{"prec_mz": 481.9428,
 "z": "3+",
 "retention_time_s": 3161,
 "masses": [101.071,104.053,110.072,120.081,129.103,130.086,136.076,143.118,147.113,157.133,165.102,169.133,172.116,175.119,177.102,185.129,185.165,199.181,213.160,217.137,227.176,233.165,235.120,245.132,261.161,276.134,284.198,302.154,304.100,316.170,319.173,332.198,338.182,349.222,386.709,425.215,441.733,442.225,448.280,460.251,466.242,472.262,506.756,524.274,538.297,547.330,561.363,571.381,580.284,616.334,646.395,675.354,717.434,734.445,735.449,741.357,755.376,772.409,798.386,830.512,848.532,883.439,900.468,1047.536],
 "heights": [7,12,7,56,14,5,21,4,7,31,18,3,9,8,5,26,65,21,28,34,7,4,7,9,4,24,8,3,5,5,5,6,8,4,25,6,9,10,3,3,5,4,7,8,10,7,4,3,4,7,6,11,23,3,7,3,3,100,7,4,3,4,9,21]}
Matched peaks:
175.119 → y1
425.215 → y3
538.297 → y4
675.354 → y5
338.182 → y5^2
772.409 → y6
386.709 → y6^2
900.468 → y7
1047.536 → y8
524.274 → y8^2
616.334 → y10^2
213.160 → b2
284.198 → b3
755.376 → y6-17
883.439 → y7-17
441.733 → y7-18^2
442.225 → y7-17^2
185.165 → a2
157.133 → int LA-28
185.129 → int LA
233.165 → int IF-28
235.120 → int PH
261.161 → int IF
276.134 → int FQ
332.198 → int AIF
101.071 → imm(Q)
110.072 → imm(H)
120.081 → imm(F)
136.076 → imm(Y)
Proposed sequence: VLAIFQPHLYSR (high, 99%)
Modified residues: none
Formula: C69H106N18O16
Theoretical neutral mass: 1442.8034 Da
Precursor error: +2.2 ppm
Explained intensity: 67%
Protein match: UDP-N-acetylmuramate--L-alanine ligase (murC, A0A223V835)
Position in protein: 348-359
Stretches of unproven order: V1-L2, Y10-S11
Another precursor seems to contribute: MLAVGMLVK [z=2] - y1 147.113, b2 245.132, b3 316.170, b5 472.262, y5 547.330, y6 646.395, y7 717.434, y8 830.512

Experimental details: The biological material was derived from Maribacter sp. MAR_2009_72. The sample: strain: MAR_2009_72 (DSM 29384); material: cells; medium: HaHa_100V with 0.3 g/L casamino acids; treatment: galactose; dose: 2 g/L; time: harvest at OD600 0.25. The proteins were cleaved with trypsin. The measurements used Q Exactive HF as the mass spectrometer and HCD for fragmentation.